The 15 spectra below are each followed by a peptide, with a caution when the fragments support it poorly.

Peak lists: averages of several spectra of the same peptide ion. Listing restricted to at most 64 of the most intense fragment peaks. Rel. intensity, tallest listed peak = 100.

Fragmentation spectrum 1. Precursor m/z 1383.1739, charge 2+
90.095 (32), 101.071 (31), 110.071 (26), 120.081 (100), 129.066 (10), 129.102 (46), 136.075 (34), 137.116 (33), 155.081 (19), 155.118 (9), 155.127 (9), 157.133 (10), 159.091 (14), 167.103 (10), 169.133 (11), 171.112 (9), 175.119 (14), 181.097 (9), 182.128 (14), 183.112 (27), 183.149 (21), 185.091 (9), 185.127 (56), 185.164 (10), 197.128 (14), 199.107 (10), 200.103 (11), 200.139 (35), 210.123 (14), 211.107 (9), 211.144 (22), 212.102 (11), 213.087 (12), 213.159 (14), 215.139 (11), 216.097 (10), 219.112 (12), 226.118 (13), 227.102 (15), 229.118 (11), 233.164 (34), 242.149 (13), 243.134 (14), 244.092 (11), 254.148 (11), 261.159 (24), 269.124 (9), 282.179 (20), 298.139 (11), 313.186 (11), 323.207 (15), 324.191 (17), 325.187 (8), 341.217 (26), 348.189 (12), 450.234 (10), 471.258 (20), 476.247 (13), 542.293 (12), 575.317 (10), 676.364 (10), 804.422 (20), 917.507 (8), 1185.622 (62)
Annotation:
  120.081 immonium F
  1185.622 y11+
  185.127 y1+
  200.139 a2+
  136.075 immonium Y
  233.164 int. LF-CO
  101.071 a1+
  341.217 b3+
  261.159 int. LF
  471.258 b4-NH3+
  804.422 y7+
  155.081 int. PG
  324.191 b3-NH3+
  323.207 b3-H2O+
  213.159 int. VL
  210.123 b2-H2O+
  476.247 y3+
  242.149 int. LGA
  348.189 y2+
  219.112 int. FA
  542.293 b5-NH3+
  244.092 int. DQ
  185.164 int. VL-CO
  676.364 y5+
  575.317 y4+
  216.097 int. DQ-CO
  129.066 int. GA
  171.112 int. LG
  211.107 b2-NH3+
  269.124 int. PGN
  917.507 y8+
Proposed peptide: QVLFALSSDDGDQGFPGNLGATVQYR(+10.01), probability 0.90

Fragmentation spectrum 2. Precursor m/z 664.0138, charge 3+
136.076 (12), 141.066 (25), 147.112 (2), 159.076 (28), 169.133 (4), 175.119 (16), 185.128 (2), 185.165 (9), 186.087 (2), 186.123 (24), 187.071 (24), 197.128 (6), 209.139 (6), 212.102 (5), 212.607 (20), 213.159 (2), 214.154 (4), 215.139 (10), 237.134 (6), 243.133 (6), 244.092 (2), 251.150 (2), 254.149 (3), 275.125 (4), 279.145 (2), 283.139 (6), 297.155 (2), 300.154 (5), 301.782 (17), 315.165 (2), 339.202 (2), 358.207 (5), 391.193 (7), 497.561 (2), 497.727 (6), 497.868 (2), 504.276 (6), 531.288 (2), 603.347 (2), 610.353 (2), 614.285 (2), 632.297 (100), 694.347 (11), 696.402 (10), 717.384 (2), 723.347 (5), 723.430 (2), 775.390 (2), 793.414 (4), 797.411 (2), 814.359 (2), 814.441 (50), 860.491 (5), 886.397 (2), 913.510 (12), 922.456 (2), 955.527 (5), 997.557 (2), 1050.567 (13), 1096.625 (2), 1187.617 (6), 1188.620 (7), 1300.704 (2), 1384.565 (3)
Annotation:
  814.441 y7+
  175.119 y1+
  913.510 y8+
  694.347 b12++
  391.193 y3+
  504.276 y4+
  283.139 b3+
  860.491 b8+
  717.384 y6+
  603.347 y5+
  723.430 b7+
  797.411 y7-NH3+
  610.353 b6+
Proposed peptide: PGQTLLLHH(+79.97)VPNVLSER, probability 0.99

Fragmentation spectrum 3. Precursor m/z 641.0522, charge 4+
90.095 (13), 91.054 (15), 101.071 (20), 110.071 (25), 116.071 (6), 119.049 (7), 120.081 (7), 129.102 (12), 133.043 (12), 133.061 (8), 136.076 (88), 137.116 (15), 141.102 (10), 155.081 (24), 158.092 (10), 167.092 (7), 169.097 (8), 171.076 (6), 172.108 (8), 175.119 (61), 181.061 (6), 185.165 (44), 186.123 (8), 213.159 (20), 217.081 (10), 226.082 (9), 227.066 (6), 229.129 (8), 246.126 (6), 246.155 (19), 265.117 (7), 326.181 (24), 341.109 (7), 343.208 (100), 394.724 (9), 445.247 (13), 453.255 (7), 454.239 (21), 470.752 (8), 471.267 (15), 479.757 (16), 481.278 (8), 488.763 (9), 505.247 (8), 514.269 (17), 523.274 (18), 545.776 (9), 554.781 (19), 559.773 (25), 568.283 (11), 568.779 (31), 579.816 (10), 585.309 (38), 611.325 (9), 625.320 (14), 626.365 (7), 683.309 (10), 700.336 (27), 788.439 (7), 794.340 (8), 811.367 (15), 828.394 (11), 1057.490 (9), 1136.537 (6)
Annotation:
  343.208 y3+
  136.076 immonium Y
  175.119 y1+
  185.165 a2+
  585.309 y5+
  700.336 y6+
  110.071 immonium H
  326.181 y3-NH3+
  213.159 b2+
  101.071 immonium Q
  246.155 y2+
  811.367 y7-NH3+
  471.267 y4+
  568.283 y5-NH3+
  828.394 y7+
  683.309 y6-NH3+
  141.102 int. PA-CO
  217.081 int. TD
  158.092 y1-NH3+
  172.108 y3++
  169.097 int. PA
  229.129 y2-NH3+
  265.117 int. YT
  453.255 y4-H2O+
Proposed peptide: LVAMGGIGH(+57.02)TS(+57.02)CLYTDQDNQPAR, probability 0.45; alternatively LVAM(+57.02)GGIGHTS(+57.02)CLYTDQDNQPAR, probability 0.30; alternatively LVAMGGIGHTS(+57.02)CLYTD(+57.02)QDNQPAR, probability 0.10

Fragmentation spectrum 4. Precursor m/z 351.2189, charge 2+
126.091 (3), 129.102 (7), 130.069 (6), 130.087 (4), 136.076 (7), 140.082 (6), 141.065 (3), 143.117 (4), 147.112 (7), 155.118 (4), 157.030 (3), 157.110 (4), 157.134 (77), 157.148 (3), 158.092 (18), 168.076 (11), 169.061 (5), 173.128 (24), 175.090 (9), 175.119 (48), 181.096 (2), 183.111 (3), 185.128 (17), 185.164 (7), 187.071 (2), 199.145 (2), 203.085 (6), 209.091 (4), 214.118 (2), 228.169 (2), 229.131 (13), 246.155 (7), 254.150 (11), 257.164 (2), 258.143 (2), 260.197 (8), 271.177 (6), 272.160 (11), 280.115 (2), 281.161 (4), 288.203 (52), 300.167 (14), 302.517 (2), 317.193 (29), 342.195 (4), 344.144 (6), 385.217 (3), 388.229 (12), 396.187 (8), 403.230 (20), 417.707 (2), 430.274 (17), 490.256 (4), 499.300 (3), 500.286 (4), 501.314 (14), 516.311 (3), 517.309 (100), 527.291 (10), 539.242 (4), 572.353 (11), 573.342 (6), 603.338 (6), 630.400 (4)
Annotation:
  517.309 y5+
  157.134 a2+
  175.119 y1+
  317.193 y3+
  158.092 y1-NH3+
  430.274 y4+
  185.128 b2+
  300.167 y3-NH3+
  229.131 y2-NH3+
  272.160 b3+
  254.150 b3-H2O+
  246.155 y2+
  500.286 y5-NH3+
  157.110 y1-H2O+
  499.300 y5-H2O+
Proposed peptide: ALSLAAR, probability 0.99

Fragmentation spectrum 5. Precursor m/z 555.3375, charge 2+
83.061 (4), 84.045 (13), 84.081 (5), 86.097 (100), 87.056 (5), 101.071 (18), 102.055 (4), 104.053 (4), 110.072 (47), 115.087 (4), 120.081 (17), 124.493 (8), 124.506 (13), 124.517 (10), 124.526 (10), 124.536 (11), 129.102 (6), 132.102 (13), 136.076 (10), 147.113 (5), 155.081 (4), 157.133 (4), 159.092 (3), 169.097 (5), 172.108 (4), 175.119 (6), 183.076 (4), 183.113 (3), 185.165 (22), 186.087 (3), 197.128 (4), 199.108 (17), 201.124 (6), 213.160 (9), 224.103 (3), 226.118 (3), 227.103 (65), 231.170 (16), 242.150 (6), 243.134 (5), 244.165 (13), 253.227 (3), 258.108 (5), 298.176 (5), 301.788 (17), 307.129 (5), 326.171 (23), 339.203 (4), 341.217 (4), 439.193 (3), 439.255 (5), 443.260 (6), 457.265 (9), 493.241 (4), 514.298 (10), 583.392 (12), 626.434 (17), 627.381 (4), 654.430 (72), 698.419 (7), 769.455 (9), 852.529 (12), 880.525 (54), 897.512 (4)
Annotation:
  86.097 immonium L/I
  185.165 a2+
  101.071 immonium Q
  244.165 y2+
  84.045 immonium Q-NH3
  514.298 y6+
  213.160 b2+
  769.455 y9+
  698.419 y8+
  443.260 y5+
  129.102 y1-H2O+
  84.081 immonium K-NH3
  147.113 y1+
  298.176 y3-NH3+
  341.217 b3+
  627.381 y7+
  897.512 y10+
  226.118 int. GAP
Proposed peptide: VLQAAIAAGAPK, probability 0.99

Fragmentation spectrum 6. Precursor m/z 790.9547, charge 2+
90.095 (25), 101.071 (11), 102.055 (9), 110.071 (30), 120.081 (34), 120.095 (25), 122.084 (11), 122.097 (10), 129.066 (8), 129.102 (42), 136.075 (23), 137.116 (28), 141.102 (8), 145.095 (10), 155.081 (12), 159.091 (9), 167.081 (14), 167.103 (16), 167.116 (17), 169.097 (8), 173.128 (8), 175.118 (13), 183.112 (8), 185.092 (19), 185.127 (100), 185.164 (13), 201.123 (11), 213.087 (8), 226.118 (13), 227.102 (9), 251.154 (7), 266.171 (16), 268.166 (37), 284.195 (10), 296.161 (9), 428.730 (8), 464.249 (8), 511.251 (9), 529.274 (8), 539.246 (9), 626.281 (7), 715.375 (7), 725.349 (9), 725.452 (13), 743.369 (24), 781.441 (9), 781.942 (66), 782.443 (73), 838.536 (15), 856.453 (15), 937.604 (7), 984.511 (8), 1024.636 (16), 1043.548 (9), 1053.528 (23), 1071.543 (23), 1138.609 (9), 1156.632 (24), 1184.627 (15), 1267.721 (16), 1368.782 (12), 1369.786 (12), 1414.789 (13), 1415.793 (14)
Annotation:
  185.127 y1+
  782.443 precursor-NH3++
  781.942 precursor-H2O++
  120.081 immonium F
  1156.632 a12+
  743.369 b7+
  1053.528 b11-H2O+
  1071.543 b11+
  167.116 y1-H2O+
  1024.636 y10+
  1267.721 y13+
  838.536 y8+
  856.453 b8+
  1184.627 b12+
  1415.793 y14+ 13C
  725.452 y7+
  1414.789 y14+
  201.123 int. SI
  101.071 int. AG-CO
  284.195 y2+
  1043.548 a11+
  102.055 immonium E
  183.112 int. SI-H2O
  428.730 b8++
  984.511 b10+
  129.066 int. AG
  173.128 int. SI-CO
  464.249 b9++
  937.604 y9+
  715.375 a7+
Proposed peptide: R(+10.01)FGGESVLAGSIIVR(+10.01), probability 0.99

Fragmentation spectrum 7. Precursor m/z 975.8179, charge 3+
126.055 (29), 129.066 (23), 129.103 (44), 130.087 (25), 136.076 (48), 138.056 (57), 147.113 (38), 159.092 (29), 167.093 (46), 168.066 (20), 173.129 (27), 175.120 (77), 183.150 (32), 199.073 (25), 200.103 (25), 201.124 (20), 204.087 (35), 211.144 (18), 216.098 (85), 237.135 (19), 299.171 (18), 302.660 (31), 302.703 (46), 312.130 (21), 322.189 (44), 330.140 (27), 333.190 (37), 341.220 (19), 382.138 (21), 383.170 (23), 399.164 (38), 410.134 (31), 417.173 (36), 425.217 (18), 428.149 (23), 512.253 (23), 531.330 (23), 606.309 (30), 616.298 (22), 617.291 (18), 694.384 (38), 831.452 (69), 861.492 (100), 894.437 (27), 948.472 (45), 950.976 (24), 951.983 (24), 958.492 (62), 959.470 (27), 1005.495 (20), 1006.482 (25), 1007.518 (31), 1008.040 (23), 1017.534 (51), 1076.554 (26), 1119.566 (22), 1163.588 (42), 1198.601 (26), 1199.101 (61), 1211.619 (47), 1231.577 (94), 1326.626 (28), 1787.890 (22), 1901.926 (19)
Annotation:
  216.098 b2+
  175.120 y1+
  831.452 y7+
  1199.101 y20++ 13C
  1017.534 y8+
  136.076 immonium Y
  1211.619 y9+
  399.164 b4-H2O+
  694.384 y6+
  417.173 b4+
  1007.518 y16++
  606.309 y9++
  159.092 immonium W
  1326.626 y10+
  894.437 y14++
  330.140 b3+
  1198.601 y20++
  199.073 b2-NH3+
  950.976 y15++
  383.170 int. ASSH
  512.253 b5-H2O+
  531.330 y5+
  1787.890 y14+
  1119.566 y18++
  312.130 b3-H2O+
  299.171 int. ALN
  425.217 int. SSHI
Proposed peptide: TNNSIASSHILALNYDH(+57.02)WHYSVVAR, probability 0.99

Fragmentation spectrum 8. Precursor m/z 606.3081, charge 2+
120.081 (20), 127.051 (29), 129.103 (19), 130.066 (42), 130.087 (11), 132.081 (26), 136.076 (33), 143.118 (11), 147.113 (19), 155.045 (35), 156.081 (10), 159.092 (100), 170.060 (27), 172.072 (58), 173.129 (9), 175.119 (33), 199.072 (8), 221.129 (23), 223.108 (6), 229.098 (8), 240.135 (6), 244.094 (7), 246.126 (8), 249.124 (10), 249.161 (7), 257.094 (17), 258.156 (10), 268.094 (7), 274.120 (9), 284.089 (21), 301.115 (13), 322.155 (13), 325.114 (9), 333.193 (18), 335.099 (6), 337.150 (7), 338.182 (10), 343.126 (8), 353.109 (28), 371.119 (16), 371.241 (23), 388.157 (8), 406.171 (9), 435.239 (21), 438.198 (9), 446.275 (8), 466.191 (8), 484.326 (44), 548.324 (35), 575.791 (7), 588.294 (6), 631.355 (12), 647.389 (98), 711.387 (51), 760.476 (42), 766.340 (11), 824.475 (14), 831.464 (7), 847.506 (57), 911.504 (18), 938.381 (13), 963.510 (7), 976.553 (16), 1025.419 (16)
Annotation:
  647.389 y5-CH4SO+
  172.072 b2+
  847.506 y7-CH4SO+
  711.387 y5+
  484.326 y4-CH4SO+
  760.476 y6-CH4SO+
  548.324 y4+
  155.045 b2-NH3+
  175.119 y1+
  136.076 immonium Y
  371.241 y3-CH4SO+
  284.089 b3-NH3+
  435.239 y3+
  911.504 y7+
  371.119 b4-NH3+
  976.553 y8-CH4SO+
  824.475 y6+
  322.155 y2+
  301.115 b3+
  258.156 y2-CH4SO+
Proposed peptide: GNESIYLLM(+15.99)R, probability 0.70; alternatively GNESLYLLM(+15.99)R, probability 0.30

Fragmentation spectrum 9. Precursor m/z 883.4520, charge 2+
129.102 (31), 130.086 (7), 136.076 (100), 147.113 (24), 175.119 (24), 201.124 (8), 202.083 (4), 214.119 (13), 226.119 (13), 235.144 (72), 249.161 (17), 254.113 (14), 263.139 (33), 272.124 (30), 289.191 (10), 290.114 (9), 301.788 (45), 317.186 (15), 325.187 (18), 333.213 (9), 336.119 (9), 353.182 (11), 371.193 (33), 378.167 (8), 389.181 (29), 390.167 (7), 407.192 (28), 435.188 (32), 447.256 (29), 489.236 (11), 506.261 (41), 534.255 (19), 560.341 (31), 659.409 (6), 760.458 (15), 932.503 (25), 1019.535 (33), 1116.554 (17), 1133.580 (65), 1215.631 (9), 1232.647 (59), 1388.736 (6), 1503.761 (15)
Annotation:
  136.076 immonium Y
  235.144 a2+
  1133.580 y11+
  1232.647 y12+
  506.261 a5+
  1019.535 y10+
  371.193 int. S(+27.99)GVV
  263.139 b2+
  435.188 b4+
  129.102 y1-H2O+
  560.341 y5+
  272.124 int. S(+27.99)GV
  447.256 y4+
  407.192 a4+
  932.503 y9+
  147.113 y1+
  534.255 b5+
  1116.554 y11-NH3+
  1503.761 y15+
  760.458 y7+
  254.113 int. S(+27.99)GV-H2O
  214.119 int. VN
  1215.631 y12-NH3+
  333.213 y3+
  336.119 int. YS(+27.99)G
  378.167 b3+
  201.124 int. TV
  130.086 y1-NH3+
  1388.736 y14+
  659.409 y6+
  202.083 int. NS
Proposed peptide: VYS(+27.99)GVVNSGDTVLNSVK, probability 0.98

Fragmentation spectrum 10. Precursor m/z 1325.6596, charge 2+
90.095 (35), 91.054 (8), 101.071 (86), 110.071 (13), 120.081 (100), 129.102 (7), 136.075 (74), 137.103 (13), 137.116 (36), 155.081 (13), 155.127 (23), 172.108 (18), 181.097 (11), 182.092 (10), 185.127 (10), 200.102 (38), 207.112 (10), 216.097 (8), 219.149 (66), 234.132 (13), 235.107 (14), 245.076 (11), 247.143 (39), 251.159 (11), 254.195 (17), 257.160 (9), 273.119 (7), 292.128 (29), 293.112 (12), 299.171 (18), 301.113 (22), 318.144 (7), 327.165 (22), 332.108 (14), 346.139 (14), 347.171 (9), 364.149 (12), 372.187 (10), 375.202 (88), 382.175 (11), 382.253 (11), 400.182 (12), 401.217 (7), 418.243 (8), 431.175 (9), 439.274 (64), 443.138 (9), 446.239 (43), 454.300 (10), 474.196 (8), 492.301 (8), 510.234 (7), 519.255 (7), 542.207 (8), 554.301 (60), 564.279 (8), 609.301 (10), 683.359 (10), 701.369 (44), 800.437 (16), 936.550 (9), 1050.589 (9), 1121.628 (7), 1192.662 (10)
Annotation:
  120.081 immonium F
  375.202 b3+
  101.071 immonium Q
  136.075 immonium Y
  219.149 a2+
  439.274 y5+
  446.239 b4+
  247.143 b2+
  137.116 y1-H2O+
  155.127 y1+
  299.171 int. VQA
  254.195 y2+
  346.139 int. YEA-H2O
  332.108 int. SDE
  364.149 int. YEA
  382.253 y4+
  609.301 b5+
  683.359 y7-NH3+
  431.175 int. SDEV
  418.243 a4+
Proposed peptide: FVQAYQSDEVYEAANK(+8.01)VFNGGAVK(+8.01), probability 0.90

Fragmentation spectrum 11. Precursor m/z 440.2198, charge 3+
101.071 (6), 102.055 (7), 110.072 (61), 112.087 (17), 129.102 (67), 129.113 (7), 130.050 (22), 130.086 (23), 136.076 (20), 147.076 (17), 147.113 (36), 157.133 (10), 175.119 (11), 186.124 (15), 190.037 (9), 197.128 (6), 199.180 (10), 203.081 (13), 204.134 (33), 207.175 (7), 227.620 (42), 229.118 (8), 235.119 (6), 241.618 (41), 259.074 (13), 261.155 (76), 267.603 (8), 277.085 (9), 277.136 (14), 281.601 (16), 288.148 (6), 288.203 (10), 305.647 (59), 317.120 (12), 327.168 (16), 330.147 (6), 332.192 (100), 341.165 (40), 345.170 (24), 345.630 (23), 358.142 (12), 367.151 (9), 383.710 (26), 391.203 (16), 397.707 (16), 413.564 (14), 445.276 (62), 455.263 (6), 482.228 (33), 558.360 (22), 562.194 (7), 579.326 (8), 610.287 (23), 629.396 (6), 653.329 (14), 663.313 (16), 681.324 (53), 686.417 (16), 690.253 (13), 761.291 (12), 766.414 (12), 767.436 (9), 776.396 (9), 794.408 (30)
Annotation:
  332.192 y4+
  261.155 y3+
  129.102 y1-H2O+
  445.276 y5+
  110.072 immonium H
  147.113 y1+
  204.134 y2+
  345.170 b3+
  130.086 y1-NH3+
  345.630 b6++
  558.360 y6+
  112.087 immonium R-NH3
  686.417 y8+
  281.601 b4++
  186.124 y2-H2O+
  690.253 b6+
  761.291 b7+
  317.120 b5++
  562.194 b4+
  129.113 a1+
  629.396 y7+
  288.148 b2+
Proposed peptide: RMGH(+79.97)AGAIIAGGK, probability 0.99

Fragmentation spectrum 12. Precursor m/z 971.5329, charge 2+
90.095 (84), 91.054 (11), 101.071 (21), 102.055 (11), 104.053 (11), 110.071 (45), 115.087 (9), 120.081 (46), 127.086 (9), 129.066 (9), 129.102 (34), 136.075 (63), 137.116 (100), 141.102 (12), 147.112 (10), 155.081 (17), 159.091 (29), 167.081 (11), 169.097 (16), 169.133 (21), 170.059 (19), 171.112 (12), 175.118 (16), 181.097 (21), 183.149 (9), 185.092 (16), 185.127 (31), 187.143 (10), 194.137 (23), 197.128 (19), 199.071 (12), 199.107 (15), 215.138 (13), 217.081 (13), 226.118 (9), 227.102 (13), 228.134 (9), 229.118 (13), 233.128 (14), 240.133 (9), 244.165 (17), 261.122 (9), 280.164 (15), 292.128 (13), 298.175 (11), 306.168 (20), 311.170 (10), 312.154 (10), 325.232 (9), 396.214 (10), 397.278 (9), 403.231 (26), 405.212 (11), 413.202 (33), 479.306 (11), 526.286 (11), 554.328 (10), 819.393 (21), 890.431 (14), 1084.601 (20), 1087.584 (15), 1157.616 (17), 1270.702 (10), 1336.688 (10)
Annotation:
  136.075 immonium Y
  120.081 immonium F
  185.127 y1+
  403.231 y3+
  101.071 immonium Q
  1157.616 y11+
  104.053 immonium M
  1270.702 y12+
  396.214 b3+
Proposed peptide: MK(+8.01)QYLIAPSILSADFAR(+10.01), probability 0.90

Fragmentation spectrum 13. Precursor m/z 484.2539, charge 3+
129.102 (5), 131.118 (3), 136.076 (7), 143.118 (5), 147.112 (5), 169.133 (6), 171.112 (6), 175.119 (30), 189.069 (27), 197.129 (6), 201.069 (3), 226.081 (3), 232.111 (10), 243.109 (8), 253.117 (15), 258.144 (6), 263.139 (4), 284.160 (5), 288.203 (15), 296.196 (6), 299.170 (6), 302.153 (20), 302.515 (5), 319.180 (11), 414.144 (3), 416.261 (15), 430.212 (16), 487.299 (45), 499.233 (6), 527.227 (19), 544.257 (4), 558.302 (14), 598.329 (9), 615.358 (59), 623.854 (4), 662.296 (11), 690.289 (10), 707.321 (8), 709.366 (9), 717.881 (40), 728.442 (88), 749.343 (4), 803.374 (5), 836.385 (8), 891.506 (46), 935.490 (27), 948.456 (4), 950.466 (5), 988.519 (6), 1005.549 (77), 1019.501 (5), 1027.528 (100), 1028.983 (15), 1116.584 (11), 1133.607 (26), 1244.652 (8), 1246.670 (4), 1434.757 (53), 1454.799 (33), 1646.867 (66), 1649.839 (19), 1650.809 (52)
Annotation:
  728.442 y6+
  1005.549 y8+
  615.358 y5+
  891.506 y7+
  487.299 y4+
  175.119 y1+
  1133.607 y9+
  416.261 y3+
  288.203 y2+
  1116.584 y9-NH3+
  598.329 y5-NH3+
  136.076 immonium Y
  299.170 int. GLQ
  988.519 y8-NH3+
  623.854 y10++
Proposed peptide: M(+15.99)GLQNYLQAQIR, probability 0.99

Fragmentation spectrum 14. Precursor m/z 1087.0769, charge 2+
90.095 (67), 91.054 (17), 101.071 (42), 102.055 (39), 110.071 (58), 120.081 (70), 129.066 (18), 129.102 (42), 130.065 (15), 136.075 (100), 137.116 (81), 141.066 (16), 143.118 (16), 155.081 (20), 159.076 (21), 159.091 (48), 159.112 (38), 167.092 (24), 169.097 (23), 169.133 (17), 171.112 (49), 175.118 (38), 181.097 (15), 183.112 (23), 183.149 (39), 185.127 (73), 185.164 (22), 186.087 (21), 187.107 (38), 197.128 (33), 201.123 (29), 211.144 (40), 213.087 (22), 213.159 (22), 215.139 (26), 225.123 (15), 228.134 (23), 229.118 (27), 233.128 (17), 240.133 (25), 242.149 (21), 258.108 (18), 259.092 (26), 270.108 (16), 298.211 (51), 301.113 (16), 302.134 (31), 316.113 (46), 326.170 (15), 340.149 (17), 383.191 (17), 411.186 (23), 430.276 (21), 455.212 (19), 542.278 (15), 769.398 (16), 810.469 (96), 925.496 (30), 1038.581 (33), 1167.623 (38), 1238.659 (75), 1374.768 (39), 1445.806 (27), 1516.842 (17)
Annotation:
  810.469 y7+
  1238.659 y11+
  185.127 y1+
  298.211 y2+
  171.112 b2+
  316.113 int. GEE
  101.071 immonium Q
  1374.768 y12+
  102.055 immonium E
  1167.623 y10+
  1038.581 y9+
  925.496 y8+
  1445.806 y13+
  411.186 b4-H2O+
  258.108 int. DAA
  1516.842 y14+
  143.118 a2+
  542.278 b5+
Proposed peptide: LGEELDAAK(+8.01)AELDALQAEIR(+10.01), probability 0.99

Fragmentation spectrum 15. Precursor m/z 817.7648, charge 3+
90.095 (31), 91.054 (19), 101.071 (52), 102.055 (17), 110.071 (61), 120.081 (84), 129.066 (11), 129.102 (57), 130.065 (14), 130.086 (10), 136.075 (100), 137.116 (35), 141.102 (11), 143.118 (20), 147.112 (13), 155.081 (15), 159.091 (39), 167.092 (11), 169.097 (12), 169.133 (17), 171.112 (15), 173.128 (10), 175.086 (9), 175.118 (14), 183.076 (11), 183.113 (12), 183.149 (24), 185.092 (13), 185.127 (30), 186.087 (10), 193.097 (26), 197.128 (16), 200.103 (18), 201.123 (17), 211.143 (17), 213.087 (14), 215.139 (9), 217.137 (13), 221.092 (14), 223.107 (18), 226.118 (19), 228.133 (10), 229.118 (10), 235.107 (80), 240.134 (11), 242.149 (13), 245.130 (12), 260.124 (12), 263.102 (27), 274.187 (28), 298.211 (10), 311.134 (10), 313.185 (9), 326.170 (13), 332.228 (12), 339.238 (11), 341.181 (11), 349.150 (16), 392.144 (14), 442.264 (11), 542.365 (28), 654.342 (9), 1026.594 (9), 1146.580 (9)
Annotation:
  136.075 immonium Y
  129.102 y1-H2O+
  101.071 immonium Q
  159.091 immonium W
  193.097 a2+
  349.150 b3+
  221.092 b2+
  147.112 y1+
  130.086 y1-NH3+
Proposed peptide: GYQVVTSPDK(+8.01)AYYWIQANVLK, probability 0.60

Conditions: The origin of the sample is Escherichia coli. Fragmentation mode: HCD.